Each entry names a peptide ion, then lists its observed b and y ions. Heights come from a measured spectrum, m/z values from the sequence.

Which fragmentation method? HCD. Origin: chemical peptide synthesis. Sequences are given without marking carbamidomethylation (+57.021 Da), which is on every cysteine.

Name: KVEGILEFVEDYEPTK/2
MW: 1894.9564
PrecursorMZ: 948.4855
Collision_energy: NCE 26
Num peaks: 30
147.113 80 y1
228.171 130 b2
248.160 50 y2
345.213 999 y3
357.213 200 b3
414.235 60 b4
474.256 100 y4
527.319 460 b5
637.319 420 y5
640.403 320 b6
752.346 140 y6
769.445 260 b7
834.904 50 y14 2+
875.433 20 b15 2+
881.389 260 y7
884.438 80 y15 2+
916.514 180 b8
980.457 320 y8
1015.582 180 b9
1127.526 400 y9
1144.625 90 b10
1256.568 380 y10
1259.652 250 b11
1369.652 509 y11
1422.715 50 b12
1482.736 20 y12
1539.758 160 y13
1551.758 270 b13
1668.800 160 y14
1767.869 20 y15

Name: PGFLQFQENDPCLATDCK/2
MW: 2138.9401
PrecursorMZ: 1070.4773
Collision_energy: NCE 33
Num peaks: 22
147.113 60 y1
155.081 270 b2
302.150 699 b3
307.143 829 y2
415.234 230 b4
422.170 310 y3
523.218 360 y4
543.293 330 b5
594.255 330 y5
690.361 150 b6
707.339 130 y6
818.420 110 b7
867.370 40 y7
947.462 100 b8
964.423 999 y8
1061.505 110 b9
1079.450 90 y9
1176.532 350 b10
1193.493 100 y10
1322.535 90 y11
1450.594 60 y12
1597.662 90 y13

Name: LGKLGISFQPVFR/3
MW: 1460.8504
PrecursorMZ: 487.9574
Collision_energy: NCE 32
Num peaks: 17
171.113 20 b2
175.119 50 y1
259.658 110 y4 2+
299.208 30 b3
322.187 80 y2
412.292 30 b4
421.256 60 y3
469.313 50 b5
518.309 999 y4
582.397 70 b6
646.367 110 y5
669.429 120 b7
793.436 30 y6
816.498 50 b8
880.468 20 y7
944.556 10 b9
1050.573 10 y9

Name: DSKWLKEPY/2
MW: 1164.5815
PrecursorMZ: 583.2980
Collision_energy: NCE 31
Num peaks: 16
182.081 170 y1
203.066 20 b2
279.134 999 y2
331.161 60 b3
408.177 40 y3
444.235 40 b7 2+
482.269 110 y7 2+
492.761 100 b8 2+
517.241 110 b4
525.785 120 y8 2+
536.271 110 y4
630.325 80 b5
649.356 100 y5
758.420 30 b6
835.435 100 y6
887.462 150 b7

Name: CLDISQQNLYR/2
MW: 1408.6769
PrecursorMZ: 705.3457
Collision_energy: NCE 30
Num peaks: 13
175.119 125 y1
274.122 291 b2
338.182 111 y2
389.149 819 b3
451.266 55 y3
502.233 55 b4
565.309 111 y4
693.368 166 y5
821.426 222 y6
908.458 999 y7
1021.543 291 y8
1136.569 888 y9
1249.654 55 y10

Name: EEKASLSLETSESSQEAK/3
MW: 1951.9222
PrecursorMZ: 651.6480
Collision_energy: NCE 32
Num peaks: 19
147.113 233 y1
218.150 164 y2
259.092 55 b2
347.193 164 y3
387.187 41 b3
458.225 137 b4
475.251 110 y4
544.777 55 b10 2+
545.257 41 b5
562.283 287 y5
649.315 999 y6
745.373 205 b7
778.358 616 y7
858.457 178 b8
865.390 766 y8
912.447 137 y17 2+
966.437 643 y9
987.499 110 b9
1095.480 164 y10

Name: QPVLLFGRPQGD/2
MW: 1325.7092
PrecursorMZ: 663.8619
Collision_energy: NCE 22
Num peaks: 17
191.066 30 y2
226.119 20 b2
325.187 40 b3
416.178 200 y4
438.271 30 b4
445.230 40 y8 2+
501.772 60 y9 2+
551.355 30 b5
572.279 50 y5
599.833 40 y11 2+
629.300 579 y6
698.424 30 b6
776.369 999 y7
889.453 400 y8
911.546 40 b8
1002.537 120 y9
1101.605 60 y10

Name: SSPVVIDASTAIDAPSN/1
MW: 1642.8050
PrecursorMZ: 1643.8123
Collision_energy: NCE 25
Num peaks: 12
317.146 400 y3
470.261 138 b5
583.345 230 b6
698.372 138 b7
769.409 630 b8
856.441 261 b9
946.448 154 y10
957.489 215 b10
1028.526 599 b11
1141.610 799 b12
1256.637 599 b13
1327.674 999 b14

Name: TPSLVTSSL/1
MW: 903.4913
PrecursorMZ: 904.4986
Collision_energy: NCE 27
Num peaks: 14
199.108 90 b2
219.134 30 y2
286.140 120 b3
306.166 40 y3
399.224 619 b4
407.214 50 y4
498.292 999 b5
506.282 80 y5
599.340 330 b6
619.366 40 y6
686.372 130 b7
706.398 20 y7
773.404 90 b8
803.451 60 y8